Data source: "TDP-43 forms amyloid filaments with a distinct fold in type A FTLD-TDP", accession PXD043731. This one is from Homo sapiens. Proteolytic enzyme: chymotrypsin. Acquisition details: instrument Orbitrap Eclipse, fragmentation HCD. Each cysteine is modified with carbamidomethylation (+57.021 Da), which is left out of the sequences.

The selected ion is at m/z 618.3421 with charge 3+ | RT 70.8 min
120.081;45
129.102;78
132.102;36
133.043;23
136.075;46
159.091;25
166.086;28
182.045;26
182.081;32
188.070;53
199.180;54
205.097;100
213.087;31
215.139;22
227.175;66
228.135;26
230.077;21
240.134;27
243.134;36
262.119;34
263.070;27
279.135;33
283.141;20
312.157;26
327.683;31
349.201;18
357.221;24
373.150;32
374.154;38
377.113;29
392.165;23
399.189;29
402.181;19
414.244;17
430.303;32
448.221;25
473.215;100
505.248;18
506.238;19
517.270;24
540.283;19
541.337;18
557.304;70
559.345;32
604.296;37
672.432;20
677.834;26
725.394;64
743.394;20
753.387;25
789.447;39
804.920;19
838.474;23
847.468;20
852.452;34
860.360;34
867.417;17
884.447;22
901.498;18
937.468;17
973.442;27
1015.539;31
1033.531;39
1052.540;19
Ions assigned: 132.10 -> y1 +L, 430.30 -> y4 +KGL, 559.35 -> y5 +E, 672.43 -> y6 +L, 901.50 -> y8 +DN, 1015.54 -> y9 +N, 557.30 -> b5, 327.68 -> b6 2+ +P, 725.39 -> b7 +A, 838.47 -> b8 +L, 804.92 -> b15 2+, 227.18 -> y2-H2O, 541.34 -> y5-H2O, 852.45 -> b16-H2O 2+, 283.14 -> int(NPA)
Peptide candidates: {"IKNSNPALNDNLEKGLL": "very strong, 98%"}
Mods: none | Calculated monoisotopic mass: 1852.0054 Da | Mass error: -0.5 ppm | Cleavages seen: 10 of 16 | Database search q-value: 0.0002 | Protein match: Chloride intracellular channel protein 1 (CLIC1, O00299) | Species: Homo sapiens | Measured neutral mass: 1852.004 Da | Order not fixed by the main ion series: I1-N5, D10-N11, K14-G15